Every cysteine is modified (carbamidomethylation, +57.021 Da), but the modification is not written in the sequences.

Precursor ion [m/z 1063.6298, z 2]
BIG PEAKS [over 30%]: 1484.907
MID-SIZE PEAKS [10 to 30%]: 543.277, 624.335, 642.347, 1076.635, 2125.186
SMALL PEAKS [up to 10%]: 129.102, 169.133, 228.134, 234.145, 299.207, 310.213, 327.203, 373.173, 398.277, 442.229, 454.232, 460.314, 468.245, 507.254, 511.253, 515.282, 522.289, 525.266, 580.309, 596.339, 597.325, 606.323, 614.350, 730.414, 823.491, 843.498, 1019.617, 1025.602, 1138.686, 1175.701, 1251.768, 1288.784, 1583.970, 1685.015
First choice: GLGVDTVPVLVGPVSYLLLSK (prob. 99%)
Mass error: +2.4 ppm
Cleavages seen: 12 of 20
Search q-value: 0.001
Measured neutral mass: 2125.245 Da
Identified fragments: 129.102 y1-H2O+; 228.134 b3+; 234.145 y2+; 299.207 a4+; 310.213 int PVL; 327.203 b4+; 373.173 int GVDT; 442.229 b5+; 460.314 y4+; 515.282 a6+; 525.266 b6-H2O+; 543.277 b6+; 614.350 a7+; 624.335 b7-H2O+; 642.347 b7+; 823.491 y7+; 1019.617 y9+; 1076.635 y10+; 1175.701 y11+; 1288.784 y12+; 1484.907 y14+; 1583.970 y15+; 1685.015 y16+

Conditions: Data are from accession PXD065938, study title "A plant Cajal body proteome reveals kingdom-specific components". The origin of the sample is Nicotiana benthamiana. Conditions of this sample: material: leaf nuclear fractions and isolated Cajal bodies; extract: fluorescence-activated sorted nuclei and particles, crosslink reversed; method: label-free, Orbitrap Exploris 480, top20 HCD; pooled peak list. Digestion was done with trypsin. Where isotope peaks gave a fragment's charge, it was converted to its singly charged m/z.